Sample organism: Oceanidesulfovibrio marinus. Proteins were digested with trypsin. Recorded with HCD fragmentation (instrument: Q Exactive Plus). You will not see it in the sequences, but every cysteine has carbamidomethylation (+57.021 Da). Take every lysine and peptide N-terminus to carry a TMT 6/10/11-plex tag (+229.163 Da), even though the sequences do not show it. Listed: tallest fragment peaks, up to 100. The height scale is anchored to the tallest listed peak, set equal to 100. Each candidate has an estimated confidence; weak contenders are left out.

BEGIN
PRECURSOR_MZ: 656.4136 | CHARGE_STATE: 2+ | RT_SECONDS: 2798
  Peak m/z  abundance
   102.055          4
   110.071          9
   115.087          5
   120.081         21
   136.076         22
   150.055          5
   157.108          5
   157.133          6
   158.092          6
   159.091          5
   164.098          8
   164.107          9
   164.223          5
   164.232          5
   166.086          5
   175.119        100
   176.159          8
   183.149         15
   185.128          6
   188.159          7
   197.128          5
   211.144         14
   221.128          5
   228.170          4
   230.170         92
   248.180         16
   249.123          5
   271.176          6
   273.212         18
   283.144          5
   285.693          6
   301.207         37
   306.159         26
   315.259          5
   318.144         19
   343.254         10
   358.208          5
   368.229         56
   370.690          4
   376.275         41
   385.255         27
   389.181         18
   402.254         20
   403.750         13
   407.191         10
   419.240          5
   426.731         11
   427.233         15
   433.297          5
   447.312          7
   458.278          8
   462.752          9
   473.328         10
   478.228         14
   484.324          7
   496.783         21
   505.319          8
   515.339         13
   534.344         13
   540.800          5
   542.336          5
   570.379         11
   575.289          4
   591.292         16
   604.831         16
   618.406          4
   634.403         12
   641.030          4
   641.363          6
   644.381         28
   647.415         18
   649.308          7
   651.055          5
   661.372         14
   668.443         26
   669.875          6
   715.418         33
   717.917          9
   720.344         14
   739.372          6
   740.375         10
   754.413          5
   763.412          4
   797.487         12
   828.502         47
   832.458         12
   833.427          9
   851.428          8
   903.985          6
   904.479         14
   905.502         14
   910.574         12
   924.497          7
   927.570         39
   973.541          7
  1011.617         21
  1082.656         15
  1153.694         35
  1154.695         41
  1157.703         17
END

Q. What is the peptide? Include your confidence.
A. ATIEALVPIR (almost certain, 99%)

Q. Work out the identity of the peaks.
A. [(175.119, "y1+"), (230.170, "cleaved tag"), (368.229, "y3-NH3+"), (828.502, "b6+"), (927.570, "b7+"), (301.207, "b1+"), (715.418, "b5+"), (644.381, "b4+"), (385.255, "y3+"), (668.443, "y6+"), (1011.617, "y9+"), (402.254, "b2+"), (273.212, "a1+"), (515.339, "b3+"), (797.487, "y7+"), (910.574, "y8+"), (484.324, "y4+"), (271.176, "y2-NH3+"), (158.092, "y1-NH3+"), (157.108, "y1-H2O+"), (102.055, "imm. E")]